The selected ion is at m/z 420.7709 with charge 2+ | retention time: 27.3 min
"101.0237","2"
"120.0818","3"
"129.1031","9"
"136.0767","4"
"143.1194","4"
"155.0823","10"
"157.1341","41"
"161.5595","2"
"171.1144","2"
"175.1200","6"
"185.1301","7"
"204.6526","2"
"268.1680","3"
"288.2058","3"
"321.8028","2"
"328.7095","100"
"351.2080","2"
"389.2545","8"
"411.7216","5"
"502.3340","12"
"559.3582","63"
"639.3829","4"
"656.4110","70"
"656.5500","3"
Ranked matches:
- AIPGLTIR (leaning)
- AIPGLTLR (doubtful)
Precursor neutral mass: 839.527 Da
Peak identities (top candidate):
| m/z | ion |
|---|---|
| 175.1200 | y1 |
| 288.2058 | y2 |
| 389.2545 | y3 |
| 502.3340 | y4 |
| 559.3582 | y5 |
| 656.4110 | y6 |
| 328.7095 | y6++ |
| 185.1301 | b2 |
| 639.3829 | y6-NH3 |
| 157.1341 | a2 |
| 143.1194 | internal-GL-CO |
| 155.0823 | internal-PG |
| 171.1144 | internal-GL |
| 268.1680 | internal-IPG |

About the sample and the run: Organism of origin: Desulfofundulus sp. TPOSR. The study asks which enzymes a newly isolated thermophilic sulfate reducer uses to oxidise methanol, since its methyl transferase operon is incomplete. Cells were grown with sulfate and methanol, ethanol or lactate as electron donor, in medium with or without cobalt and vitamin B12, and whole-cell proteomes were compared by label-free quantification. Experimental condition: strain: TPOSR (DSM 110707); genome: GCF_011393055.1; material: cells; treatment: lactate (20 mM) as electron donor; time: mid-exponential phase. Digested with trypsin. MS instrument: Orbitrap Exploris 480 | fragmentation: HCD.